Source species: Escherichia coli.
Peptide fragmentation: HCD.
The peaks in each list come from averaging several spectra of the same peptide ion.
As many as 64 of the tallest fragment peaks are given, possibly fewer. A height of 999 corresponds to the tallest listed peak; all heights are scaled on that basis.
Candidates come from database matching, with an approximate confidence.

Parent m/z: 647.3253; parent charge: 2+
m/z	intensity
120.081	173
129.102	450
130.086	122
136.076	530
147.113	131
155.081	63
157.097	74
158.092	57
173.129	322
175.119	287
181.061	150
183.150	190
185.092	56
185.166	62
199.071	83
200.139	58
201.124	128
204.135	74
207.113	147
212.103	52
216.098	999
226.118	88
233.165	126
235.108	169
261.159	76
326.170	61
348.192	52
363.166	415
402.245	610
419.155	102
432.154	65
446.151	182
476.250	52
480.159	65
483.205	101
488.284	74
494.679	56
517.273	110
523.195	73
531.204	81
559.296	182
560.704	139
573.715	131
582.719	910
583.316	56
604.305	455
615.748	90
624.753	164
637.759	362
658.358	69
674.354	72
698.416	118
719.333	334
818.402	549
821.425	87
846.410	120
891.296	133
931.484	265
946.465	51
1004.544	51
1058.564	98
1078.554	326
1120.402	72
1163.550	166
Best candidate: SQFIVDSN(+0.98)GVAR [confident]
Elemental formula: C55H88N16O20
Calculated monoisotopic mass: 1292.6361 Da
Bond coverage: 8 of 11
Order not fixed by the main ion series: S1-Q2, G9-A11
What each peak is: Imm-F at 120.081, internal GV-CO at 129.102, internal GV at 157.097, y1-NH3 at 158.092, y1 at 175.119, b2-NH3 at 199.071, b2 at 216.098, internal FI-CO at 233.165, internal FI at 261.159, b3 at 363.166, y4 at 402.245, b4 at 476.250, internal QFIV at 488.284, y5 at 517.273, y6 at 604.305, y7 at 719.333, y8 at 818.402, y9 at 931.484, y10 at 1078.554